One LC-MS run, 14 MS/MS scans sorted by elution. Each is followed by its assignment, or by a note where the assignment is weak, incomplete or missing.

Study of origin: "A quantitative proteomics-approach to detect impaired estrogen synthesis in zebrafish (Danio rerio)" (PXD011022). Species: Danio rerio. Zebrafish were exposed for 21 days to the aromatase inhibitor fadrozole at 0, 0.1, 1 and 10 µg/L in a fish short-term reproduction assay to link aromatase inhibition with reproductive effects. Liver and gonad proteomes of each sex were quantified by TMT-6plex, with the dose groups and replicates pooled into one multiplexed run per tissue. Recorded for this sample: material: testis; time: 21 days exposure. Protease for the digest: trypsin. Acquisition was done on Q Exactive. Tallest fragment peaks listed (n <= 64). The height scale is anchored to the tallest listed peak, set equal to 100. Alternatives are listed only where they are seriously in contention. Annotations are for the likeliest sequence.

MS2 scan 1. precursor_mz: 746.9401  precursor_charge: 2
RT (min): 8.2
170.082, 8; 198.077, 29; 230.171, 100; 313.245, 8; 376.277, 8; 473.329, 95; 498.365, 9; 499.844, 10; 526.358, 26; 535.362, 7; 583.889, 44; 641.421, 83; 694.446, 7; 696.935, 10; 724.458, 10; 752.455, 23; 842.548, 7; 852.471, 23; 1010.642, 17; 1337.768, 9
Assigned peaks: 376.277 is y1 +K(tmt), 852.471 is y5, 641.421 is b4, 694.446 is b5-18, 230.171 is cleaved tag
Best match: (tmt)-LQAVAEEFK(tmt)
Reliability: very low, 35%

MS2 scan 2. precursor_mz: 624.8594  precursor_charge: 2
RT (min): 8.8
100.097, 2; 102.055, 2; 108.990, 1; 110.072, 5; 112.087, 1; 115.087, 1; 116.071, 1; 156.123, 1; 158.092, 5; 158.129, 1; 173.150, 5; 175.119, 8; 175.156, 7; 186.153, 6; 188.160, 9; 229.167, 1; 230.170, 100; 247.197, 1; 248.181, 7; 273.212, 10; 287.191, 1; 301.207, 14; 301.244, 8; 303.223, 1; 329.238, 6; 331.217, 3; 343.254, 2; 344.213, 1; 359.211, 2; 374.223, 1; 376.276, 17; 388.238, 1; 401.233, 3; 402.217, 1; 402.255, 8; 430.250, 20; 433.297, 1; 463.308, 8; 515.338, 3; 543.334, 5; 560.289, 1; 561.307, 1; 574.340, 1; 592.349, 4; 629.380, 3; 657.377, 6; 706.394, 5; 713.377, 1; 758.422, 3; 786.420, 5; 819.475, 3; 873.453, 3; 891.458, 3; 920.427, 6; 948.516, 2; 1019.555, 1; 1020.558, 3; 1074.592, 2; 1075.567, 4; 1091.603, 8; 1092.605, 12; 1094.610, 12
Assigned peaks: 376.276 is y1 +K(tmt), 463.308 is y2 +S, 592.349 is y3 +E, 706.394 is y4 +N, 819.475 is y5 +L, 948.516 is y6 +E, 301.207 is b1 +(tmt)-A, 430.250 is b2 +E, 543.334 is b3 +L, 657.377 is b4 +N, 786.420 is b5 +E, 873.453 is b6 +S, 574.340 is y3-18, 401.233 is y5-18(2+), 273.212 is a1, 402.255 is a2, 515.338 is a3, 629.380 is a4, 758.422 is a5, 102.055 is imm E, 230.170 is cleaved tag
Best match: (tmt)-AELNESK(tmt)
Reliability: fairly high, 90%
Mass error: -6.8 ppm

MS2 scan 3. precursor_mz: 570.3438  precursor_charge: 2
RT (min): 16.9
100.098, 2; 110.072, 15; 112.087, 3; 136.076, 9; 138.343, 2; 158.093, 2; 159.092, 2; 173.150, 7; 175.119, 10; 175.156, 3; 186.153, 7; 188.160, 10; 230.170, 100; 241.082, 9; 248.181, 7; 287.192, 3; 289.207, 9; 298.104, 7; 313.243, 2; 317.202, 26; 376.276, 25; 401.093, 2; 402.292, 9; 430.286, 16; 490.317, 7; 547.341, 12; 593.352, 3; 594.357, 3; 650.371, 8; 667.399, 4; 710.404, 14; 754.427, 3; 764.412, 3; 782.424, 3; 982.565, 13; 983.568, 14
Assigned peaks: -
Best match: no reliable match

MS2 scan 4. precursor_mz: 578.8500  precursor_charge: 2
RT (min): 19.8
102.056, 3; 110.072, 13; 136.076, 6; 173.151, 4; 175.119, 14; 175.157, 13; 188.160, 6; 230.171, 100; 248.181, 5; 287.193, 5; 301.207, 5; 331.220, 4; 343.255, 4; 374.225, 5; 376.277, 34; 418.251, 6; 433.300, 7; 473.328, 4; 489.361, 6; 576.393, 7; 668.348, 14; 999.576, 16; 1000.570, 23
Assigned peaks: -
Best match: unidentified

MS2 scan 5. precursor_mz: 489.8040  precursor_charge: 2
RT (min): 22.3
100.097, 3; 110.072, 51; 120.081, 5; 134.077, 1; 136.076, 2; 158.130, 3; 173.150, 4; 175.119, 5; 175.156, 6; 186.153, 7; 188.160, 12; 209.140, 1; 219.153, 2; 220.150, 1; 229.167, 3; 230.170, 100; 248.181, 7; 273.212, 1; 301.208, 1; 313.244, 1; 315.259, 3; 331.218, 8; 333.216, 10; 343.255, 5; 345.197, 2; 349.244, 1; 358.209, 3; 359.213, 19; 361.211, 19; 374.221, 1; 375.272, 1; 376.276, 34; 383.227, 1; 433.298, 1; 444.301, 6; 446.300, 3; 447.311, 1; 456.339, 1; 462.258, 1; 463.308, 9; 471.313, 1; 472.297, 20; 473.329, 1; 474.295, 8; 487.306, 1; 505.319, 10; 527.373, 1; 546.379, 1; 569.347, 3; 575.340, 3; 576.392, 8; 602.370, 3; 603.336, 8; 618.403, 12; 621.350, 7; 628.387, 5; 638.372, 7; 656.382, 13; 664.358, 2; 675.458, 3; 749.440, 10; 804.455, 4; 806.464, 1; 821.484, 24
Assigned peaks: -
Best match: no peptide assigned

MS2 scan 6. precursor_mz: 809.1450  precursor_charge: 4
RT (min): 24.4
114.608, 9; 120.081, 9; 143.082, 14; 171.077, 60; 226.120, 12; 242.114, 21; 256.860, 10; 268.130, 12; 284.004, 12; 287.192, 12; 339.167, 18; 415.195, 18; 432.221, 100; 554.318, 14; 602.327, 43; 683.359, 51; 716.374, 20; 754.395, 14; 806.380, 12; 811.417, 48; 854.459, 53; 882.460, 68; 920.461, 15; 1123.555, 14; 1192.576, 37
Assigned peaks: -
Best match: unknown

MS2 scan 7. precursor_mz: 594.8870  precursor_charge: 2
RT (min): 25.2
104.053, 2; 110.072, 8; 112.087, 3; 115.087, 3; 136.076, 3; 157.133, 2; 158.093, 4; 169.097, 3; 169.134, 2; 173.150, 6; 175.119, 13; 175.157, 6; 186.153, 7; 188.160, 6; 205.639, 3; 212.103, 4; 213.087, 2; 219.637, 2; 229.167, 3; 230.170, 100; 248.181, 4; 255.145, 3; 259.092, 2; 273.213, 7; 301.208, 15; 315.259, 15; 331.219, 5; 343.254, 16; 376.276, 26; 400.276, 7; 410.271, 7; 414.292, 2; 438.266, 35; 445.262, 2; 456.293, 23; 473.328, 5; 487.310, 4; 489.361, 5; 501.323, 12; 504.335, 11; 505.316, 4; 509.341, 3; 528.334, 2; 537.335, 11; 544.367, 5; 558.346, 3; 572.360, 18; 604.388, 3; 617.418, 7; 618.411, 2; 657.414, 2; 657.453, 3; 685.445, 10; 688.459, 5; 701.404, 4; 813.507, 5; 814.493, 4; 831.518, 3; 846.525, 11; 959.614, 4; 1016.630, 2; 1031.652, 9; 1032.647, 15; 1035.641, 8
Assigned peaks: 376.276 is y1 +K(tmt), 504.335 is y2 +Q, 617.418 is y3 +L, 688.459 is y4 +A, 846.525 is y6 +GT, 343.254 is b1 +(tmt)-L, 400.276 is b2 +G, 501.323 is b3 +T, 572.360 is b4 +A, 685.445 is b5 +L, 813.507 is b6 +Q, 487.310 is y2-17, 315.259 is a1, 473.328 is a3, 544.367 is a4, 657.453 is a5, 230.170 is cleaved tag
Best match: (tmt)-LGTALQK(tmt)
Reliability: fairly high, 85%
Mass error: -4.1 ppm

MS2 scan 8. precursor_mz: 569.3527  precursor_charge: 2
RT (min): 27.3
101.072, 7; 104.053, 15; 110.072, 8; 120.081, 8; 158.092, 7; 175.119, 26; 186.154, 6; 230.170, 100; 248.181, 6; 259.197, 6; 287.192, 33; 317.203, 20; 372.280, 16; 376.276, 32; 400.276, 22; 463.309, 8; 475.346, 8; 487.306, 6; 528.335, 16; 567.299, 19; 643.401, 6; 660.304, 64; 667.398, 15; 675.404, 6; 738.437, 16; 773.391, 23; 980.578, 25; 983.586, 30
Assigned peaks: 376.276 is y1 +K(tmt), 463.309 is y2 +S, 667.398 is y4 +GF, 738.437 is y5 +A, 287.192 is b1 +(tmt)-G, 400.276 is b2 +I, 528.335 is b4 +AG, 675.404 is b5 +F, 259.197 is a1, 372.280 is a2, 120.081 is imm F, 230.170 is cleaved tag
Best match: (tmt)-GIAGFSK(tmt)
Reliability: fairly high, 90%
Mass error: -4.5 ppm

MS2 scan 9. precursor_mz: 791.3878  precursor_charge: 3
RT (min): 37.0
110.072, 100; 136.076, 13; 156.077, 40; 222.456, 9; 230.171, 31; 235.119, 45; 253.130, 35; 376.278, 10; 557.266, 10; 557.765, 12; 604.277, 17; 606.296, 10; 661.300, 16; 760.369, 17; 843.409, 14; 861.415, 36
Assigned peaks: -
Best match: no confident match

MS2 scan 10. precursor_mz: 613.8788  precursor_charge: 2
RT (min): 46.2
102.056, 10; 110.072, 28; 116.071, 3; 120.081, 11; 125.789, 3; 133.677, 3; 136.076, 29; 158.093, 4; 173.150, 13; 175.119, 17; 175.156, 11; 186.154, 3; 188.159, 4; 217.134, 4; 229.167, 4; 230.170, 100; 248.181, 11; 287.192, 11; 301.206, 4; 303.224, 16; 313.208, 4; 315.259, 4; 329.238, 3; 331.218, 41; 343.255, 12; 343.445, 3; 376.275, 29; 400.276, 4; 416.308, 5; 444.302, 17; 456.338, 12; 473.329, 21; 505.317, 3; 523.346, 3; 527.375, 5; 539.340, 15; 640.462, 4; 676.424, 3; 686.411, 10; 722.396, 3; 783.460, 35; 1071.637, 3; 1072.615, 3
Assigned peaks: -
Best match: none found

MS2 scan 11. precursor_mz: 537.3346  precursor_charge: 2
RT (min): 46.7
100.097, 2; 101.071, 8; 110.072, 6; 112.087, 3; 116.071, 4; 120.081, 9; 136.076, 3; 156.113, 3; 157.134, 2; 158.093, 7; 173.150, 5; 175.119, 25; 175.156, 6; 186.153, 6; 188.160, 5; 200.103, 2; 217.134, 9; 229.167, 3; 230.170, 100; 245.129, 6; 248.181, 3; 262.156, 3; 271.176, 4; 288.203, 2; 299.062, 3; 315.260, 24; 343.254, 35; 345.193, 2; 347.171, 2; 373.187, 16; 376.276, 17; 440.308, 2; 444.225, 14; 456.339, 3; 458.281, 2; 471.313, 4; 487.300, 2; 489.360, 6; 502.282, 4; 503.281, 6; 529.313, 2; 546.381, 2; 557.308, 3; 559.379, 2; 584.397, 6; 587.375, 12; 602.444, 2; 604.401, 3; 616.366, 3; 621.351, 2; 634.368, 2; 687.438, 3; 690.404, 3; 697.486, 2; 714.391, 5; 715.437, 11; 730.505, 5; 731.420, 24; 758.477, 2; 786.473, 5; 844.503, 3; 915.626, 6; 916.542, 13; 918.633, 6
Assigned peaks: 175.119 is y1 +R, 288.203 is y2 +I, 487.300 is y4 +QA, 634.368 is y5 +F, 731.420 is y6 +P, 343.254 is b1 +(tmt)-L, 440.308 is b2 +P, 587.375 is b3 +F, 715.437 is b4 +Q, 786.473 is b5 +A, 158.093 is y1-17, 271.176 is y2-17, 714.391 is y6-17, 315.260 is a1, 559.379 is a3, 687.438 is a4, 758.477 is a5, 347.171 is int. FQA, 373.187 is int. PFQ, 444.225 is int. PFQA, 557.308 is int. PFQAI, 101.071 is imm Q, 112.087 is imm R-17, 120.081 is imm F, 230.170 is cleaved tag
Best match: (tmt)-LPFQAIR
Reliability: medium, 80%

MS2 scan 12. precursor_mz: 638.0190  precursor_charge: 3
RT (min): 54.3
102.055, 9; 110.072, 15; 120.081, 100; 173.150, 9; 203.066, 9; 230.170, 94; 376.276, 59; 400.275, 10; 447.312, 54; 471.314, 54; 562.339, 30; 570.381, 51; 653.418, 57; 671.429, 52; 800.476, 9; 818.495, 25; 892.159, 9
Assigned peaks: -
Best match: no confident match

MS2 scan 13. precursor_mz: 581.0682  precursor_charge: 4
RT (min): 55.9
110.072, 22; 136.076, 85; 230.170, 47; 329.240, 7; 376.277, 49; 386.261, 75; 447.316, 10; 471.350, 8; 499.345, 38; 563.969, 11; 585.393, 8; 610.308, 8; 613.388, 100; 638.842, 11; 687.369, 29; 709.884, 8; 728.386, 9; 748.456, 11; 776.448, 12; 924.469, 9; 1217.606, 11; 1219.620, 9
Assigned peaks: -
Best match: unidentified

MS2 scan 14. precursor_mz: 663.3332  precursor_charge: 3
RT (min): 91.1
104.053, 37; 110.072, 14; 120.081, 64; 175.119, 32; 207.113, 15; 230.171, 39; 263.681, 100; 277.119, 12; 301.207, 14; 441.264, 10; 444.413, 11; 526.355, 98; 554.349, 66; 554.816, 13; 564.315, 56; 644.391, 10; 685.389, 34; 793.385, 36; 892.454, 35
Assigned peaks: -
Best match: no confident match